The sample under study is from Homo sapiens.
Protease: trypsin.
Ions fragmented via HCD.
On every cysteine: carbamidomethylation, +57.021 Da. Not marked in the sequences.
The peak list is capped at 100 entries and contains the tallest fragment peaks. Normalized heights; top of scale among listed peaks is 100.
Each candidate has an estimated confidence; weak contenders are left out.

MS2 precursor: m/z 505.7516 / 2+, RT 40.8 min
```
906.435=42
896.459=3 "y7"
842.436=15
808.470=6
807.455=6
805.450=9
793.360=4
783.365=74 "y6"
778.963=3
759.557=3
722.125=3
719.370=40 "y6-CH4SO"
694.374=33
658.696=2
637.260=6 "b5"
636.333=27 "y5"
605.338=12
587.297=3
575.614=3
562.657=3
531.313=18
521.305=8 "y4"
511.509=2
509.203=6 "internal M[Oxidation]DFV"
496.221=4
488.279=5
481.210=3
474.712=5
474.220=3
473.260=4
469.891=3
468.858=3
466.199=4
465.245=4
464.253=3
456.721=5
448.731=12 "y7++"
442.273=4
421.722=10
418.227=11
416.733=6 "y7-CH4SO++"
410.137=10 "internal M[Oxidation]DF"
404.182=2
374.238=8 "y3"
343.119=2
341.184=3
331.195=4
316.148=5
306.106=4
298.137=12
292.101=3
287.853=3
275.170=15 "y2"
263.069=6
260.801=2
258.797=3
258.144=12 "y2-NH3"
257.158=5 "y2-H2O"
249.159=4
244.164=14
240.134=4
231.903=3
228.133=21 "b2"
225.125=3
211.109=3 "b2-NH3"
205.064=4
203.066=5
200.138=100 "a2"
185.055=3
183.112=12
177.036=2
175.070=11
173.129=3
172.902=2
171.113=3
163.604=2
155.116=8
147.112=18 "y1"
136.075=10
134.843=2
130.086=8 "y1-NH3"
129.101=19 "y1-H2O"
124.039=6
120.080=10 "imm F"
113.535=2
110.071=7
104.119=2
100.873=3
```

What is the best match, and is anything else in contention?
1. NIM[Oxidation]DFVQK (99%)

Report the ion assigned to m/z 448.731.
For m/z 448.731, the assignment is y7++: the last 7 residues (IMDFVQK), charge 2+.

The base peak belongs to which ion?
Peak at m/z 200.138, assigned a2: the first 2 residues (NI), charge 1+, minus CO.